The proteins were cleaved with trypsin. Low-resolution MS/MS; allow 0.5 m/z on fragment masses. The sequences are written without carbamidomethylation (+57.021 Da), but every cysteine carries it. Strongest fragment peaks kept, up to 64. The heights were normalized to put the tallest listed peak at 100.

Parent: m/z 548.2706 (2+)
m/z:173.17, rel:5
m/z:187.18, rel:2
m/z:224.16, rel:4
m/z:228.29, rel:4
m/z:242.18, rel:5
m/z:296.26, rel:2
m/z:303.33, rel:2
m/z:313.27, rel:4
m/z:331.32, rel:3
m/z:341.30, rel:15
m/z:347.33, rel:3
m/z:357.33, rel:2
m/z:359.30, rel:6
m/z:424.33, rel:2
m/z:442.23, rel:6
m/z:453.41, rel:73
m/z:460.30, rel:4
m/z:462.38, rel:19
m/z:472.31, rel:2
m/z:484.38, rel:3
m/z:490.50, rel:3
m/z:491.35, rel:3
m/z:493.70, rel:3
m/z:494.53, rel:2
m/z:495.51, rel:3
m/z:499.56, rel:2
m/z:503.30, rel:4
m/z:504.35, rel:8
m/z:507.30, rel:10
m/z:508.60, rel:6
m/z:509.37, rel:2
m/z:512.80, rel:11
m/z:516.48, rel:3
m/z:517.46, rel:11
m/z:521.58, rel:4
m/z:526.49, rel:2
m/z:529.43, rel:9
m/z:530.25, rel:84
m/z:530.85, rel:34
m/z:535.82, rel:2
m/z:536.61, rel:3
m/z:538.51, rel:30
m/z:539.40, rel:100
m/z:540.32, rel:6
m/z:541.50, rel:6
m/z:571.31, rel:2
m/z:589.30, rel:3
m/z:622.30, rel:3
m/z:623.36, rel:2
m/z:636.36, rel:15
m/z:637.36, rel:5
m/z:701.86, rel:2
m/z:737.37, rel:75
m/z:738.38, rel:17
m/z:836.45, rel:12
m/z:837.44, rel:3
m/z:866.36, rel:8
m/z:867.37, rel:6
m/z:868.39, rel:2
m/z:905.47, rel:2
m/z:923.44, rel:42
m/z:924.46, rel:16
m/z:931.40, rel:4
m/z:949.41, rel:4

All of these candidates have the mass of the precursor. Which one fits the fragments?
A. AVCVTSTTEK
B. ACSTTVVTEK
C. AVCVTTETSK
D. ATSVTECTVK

D fits best.

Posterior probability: 99%
Assignments:
b2 173.17
y2-H2O 228.29
b3-H2O 242.18
a4 331.32
b4-H2O 341.30
y3 347.33
b4 359.30
b5-H2O 442.23
y8-H2O(2+) 453.41
b5 460.30
y8(2+) 462.38
y4 507.30
y9(2+) 512.80
p-H2O(2+) 539.40
b6-H2O 571.31
b6 589.30
y5 636.36
y5 13C 637.36
y6 737.37
y6 13C 738.38
y7 836.45
y7 13C 837.44
y8-H2O 905.47
y8 923.44
y8 13C 924.46
b9-H2O 931.40
b9 949.41